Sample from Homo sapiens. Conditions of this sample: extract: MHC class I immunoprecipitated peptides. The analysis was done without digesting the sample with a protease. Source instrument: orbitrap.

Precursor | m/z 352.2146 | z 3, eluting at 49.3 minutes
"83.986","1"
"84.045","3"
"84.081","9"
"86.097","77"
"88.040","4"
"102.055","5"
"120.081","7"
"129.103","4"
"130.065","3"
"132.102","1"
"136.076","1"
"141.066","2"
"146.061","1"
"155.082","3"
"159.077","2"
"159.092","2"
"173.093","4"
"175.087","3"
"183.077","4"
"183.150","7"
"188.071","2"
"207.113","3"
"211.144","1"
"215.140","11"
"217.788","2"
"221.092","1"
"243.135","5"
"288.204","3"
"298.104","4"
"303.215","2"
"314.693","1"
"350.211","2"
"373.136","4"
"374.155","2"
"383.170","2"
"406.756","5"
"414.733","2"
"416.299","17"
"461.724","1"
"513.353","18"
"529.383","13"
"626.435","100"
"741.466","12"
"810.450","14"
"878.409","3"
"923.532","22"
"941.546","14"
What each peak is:
ion	m/z
y_5	626.435
immonium L/I	86.097
b_8	923.532
y_3	416.299
y_8	941.546
y_4	529.383
y_6	741.466
a_2	215.140
immonium K-NH3	84.081
internal-PI-CO	183.150
y_7 2+	406.756
b_2	243.135
immonium E	102.055
immonium D	88.040
y_2	288.204
immonium E-H2O	84.045
internal-PI	211.144
y_1	132.102
Sequence: LEADPIKRI - 0.99
Mods: none
Monoisotopic mass: 1053.6182 Da
Matched intensity: 75%
Bond coverage: 8 of 8
Protein: Inactive tyrosine-protein kinase PRAG1 (PRAG1, Q86YV5)
Order not shown by the fragments: none